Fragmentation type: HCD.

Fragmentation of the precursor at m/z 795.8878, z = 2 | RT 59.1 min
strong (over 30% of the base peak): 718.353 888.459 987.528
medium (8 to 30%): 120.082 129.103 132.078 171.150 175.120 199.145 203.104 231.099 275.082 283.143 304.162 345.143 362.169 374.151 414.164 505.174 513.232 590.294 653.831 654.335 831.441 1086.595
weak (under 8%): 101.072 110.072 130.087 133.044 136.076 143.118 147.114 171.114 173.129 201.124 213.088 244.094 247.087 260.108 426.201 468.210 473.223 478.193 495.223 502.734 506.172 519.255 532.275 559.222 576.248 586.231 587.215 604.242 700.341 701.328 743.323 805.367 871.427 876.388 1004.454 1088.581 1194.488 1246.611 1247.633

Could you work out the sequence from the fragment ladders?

Neutral precursor mass: 1589.761 Da, from m/z 795.8878 at charge 2+.

y ladder as read from the C-terminus, with water plus a proton (19.018) as the base:
y1 175.120: +156.102 = R
y2 304.162: +129.042 = E
y4 519.255: +215.093 = a gap consistent with N + T, or Q + S
y5 590.294: +71.039 = A
y6 718.353: +128.059 = Q
y7 831.441: +113.088 = L/I
y8 888.459: +57.018 = G
y9 987.528: +99.069 = V
y10 1086.595: +99.067 = V
From the last y ion to the whole peptide (MH+): 504.17 = an unresolved gap

The b series goes from the N-terminus, and its starting value is a proton (1.007):
b2 231.099: +230.092 = a gap consistent with E + T, or M + V
b3 345.143: +114.044 = N
b4 505.174: +160.031 = C(+57.02)
b5 604.242: +99.068 = V

The steps fix <230.092>NC[+57.0215]VVGLQA<215.093>ER, where a mass stands for residues that they leave open. L stands for leucine or isoleucine, which have the same mass.

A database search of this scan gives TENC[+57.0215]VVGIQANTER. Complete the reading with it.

230.092 = TE (calculated 230.090)
215.093 = NT (calculated 215.091)
Peptide mass: 1589.747 Da (calculated).

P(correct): 99%
Interpreted peaks:
imm(Q) 101.072
imm(C(cam)) 133.044
int(GI-28) 143.118
int(GI) 171.114
int(VV-28) 171.150
y1 175.120
int(VV) 199.145
a2 203.104
b2-18 213.088
b2 231.099
int(EN) 244.094
int(NC[+57.0215]-28) 247.087
int(C[+57.0215]V) 260.108
int(NC[+57.0215]) 275.082
y2 304.162
b3 345.143
int(NC[+57.0215]V) 374.151
int(NC[+57.0215]VV) 473.223
b4 505.174
y4 519.255
a5 576.248
b5-18 586.231
b5-17 587.215
y5 590.294
b5 604.242
y6-18 700.341
y6-17 701.328
y6 718.353
y7 831.441
y8-17 871.427
y8 888.459
y9 987.528
y10 1086.595